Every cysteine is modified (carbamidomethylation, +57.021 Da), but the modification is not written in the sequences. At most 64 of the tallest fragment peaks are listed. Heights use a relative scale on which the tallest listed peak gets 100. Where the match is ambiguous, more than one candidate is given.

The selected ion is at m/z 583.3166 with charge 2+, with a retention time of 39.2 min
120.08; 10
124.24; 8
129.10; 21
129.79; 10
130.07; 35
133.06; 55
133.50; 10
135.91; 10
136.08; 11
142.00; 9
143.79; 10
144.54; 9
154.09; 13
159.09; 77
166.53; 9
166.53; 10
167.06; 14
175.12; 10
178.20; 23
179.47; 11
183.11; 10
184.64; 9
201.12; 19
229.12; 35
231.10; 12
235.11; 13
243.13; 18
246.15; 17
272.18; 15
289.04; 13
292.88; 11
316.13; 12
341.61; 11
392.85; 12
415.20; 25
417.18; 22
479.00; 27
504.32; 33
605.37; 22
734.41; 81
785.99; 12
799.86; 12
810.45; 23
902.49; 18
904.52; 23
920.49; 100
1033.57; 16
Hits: {"KYLVTEWLN": "99%"}
Modified residues: none; Molecular formula: C56H84N12O15; Matched intensity: 56%; Bonds covered: 5 of 8; From protein: Histone-lysine N-methyltransferase SETD5 (SETD5, Q9C0A6); Taxon: Homo sapiens
Assigned peaks: 133.06: y1 | 136.08: imm. Y | 159.09: imm. W | 183.11: int. VT-H2O | 201.12: int. VT | 229.12: y2-NH3 | 231.10: int. TE | 246.15: y2 | 316.13: int. EW | 415.20: y3-NH3 | 417.18: int. TEW | 504.32: b4 | 605.37: b5 | 734.41: b6 | 920.49: b7 | 1033.57: b8

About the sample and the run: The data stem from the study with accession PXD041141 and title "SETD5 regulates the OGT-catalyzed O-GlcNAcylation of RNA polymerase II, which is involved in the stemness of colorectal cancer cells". Organism(s): Homo sapiens. Digestion enzyme: trypsin. Acquired on Orbitrap Fusion Lumos with HCD.